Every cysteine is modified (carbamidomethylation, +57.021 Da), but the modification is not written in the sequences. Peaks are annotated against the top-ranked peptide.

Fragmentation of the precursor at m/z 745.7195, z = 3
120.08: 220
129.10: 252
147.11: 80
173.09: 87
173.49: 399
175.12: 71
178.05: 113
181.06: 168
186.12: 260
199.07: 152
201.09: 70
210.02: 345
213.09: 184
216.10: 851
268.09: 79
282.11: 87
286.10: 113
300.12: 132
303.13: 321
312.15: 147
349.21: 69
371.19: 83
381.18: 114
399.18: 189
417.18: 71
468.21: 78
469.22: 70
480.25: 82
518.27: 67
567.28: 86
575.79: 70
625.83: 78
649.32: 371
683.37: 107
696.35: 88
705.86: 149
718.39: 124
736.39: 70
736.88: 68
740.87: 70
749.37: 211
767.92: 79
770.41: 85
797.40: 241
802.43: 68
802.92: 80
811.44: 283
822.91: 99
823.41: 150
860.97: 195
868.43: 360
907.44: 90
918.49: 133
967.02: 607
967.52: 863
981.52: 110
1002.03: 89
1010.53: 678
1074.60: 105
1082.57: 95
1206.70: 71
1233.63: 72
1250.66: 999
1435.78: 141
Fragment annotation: 1250.66 y11, 967.52 y18^2 isotope, 216.10 b2, 1010.53 y19^2, 967.02 y18^2, 868.43 y7, 303.13 b3, 811.44 y15^2, 186.12 internal-GK, 797.40 y6, 860.97 y16^2, 213.09 internal-PD, 199.07 b2-NH3, 312.15 internal-PDV, 1435.78 y13, 918.49 y17^2, 300.12 internal-SPD, 718.39 y13^2, 286.10 b3-NH3, 981.52 y8, 1002.03 y19-NH3^2, 696.35 y5, 282.11 internal-SPD-H2O, 173.09 internal-AT, 770.41 b16^2, 802.92 y15-NH3^2, 767.92 y14^2, 625.83 y11^2, 1233.63 y11-NH3, 175.12 y1, 469.22 y3, 802.43 y15-H2O^2
Top hit: SQSPDVSVGKPATIATNLYMR, probability 0.99
PTMs: none | Theoretical neutral mass: 2234.1365 Da | Precursor error: +0.1 ppm | Backbone bonds with an ion: 14 of 20 | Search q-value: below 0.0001

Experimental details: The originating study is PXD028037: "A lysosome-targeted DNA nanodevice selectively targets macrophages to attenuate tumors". The biological source of the sample is Mus musculus. The study asks why tumor-associated macrophages cross-present antigens poorly, linking this to hyperactive lysosomal cysteine protease activity, and tests a lysosome-targeted DNA nanodevice (E64-DNA) that inhibits these proteases in mouse tumor models. Proteomics compared whole-cell lysates of M1 and M2 bone marrow-derived macrophages and sorted M1-like and M2-like tumor-associated macrophages. Cells lysed in 4% sodium deoxycholate, reduced with DTT, alkylated with iodoacetamide, trypsin digested overnight, SDC removed by TFA precipitation, desalted on Oasis HLB µElution plate; LC-MS/MS on Orbitrap Fusion Lumos. Protease for the digest: trypsin. Precursors were fragmented using HCD; instrument: Orbitrap Fusion Lumos.